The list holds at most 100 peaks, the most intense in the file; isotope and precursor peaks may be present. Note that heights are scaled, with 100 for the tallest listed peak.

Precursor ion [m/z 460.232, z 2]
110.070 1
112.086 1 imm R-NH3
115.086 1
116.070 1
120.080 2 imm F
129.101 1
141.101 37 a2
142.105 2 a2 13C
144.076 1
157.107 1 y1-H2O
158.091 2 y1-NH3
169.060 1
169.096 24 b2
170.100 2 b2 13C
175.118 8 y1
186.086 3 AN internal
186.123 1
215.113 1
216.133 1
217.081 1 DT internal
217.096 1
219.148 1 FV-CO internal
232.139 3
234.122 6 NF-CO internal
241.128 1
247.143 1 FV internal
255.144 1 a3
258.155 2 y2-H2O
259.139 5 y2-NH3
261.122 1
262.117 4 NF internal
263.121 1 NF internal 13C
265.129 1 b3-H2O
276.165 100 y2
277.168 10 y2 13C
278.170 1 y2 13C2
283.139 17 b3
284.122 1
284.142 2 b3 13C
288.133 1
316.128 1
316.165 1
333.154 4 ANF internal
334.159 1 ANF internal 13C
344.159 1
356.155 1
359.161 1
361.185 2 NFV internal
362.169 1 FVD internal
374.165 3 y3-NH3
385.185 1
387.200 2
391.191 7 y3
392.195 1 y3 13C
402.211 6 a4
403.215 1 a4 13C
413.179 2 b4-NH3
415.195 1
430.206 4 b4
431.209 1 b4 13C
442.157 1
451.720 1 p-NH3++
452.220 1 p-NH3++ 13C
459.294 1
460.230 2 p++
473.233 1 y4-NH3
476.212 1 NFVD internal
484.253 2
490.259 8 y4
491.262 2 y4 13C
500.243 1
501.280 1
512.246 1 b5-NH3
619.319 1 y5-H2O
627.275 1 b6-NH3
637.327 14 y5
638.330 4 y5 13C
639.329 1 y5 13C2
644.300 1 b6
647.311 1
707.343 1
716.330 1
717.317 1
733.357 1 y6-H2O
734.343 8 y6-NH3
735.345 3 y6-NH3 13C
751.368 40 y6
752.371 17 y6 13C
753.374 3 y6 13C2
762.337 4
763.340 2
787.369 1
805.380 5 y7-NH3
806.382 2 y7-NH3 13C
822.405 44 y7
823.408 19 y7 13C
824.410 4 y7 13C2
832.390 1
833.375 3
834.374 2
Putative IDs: {"PANFVDTR": "99%"}
Modifications: none | Chemical formula: C40H62N12O13 | Calculated monoisotopic mass: 918.4559 Da | Share of listed intensity explained: 91% | Bond coverage: 7 of 7 | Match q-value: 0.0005 | Organism: Flavobacterium johnsoniae | Observed mass: 918.449 Da | Specificity: one end was not made by the enzyme | Order not fixed by the main ion series: none

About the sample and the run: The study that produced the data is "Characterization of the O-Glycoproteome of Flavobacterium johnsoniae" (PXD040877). The sample analysed here came from Flavobacterium johnsoniae UW101. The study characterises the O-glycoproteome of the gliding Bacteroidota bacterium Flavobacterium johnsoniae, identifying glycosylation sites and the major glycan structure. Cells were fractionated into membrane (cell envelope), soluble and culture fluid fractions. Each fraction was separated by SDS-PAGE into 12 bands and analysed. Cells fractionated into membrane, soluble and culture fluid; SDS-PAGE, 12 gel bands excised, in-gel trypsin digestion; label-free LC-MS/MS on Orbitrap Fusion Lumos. Experimental condition: strain: UW101; material: soluble fraction; extract: SDS-PAGE gel bands, trypsin digest. The digesting enzyme was trypsin. The spectra were recorded on Orbitrap Fusion Lumos.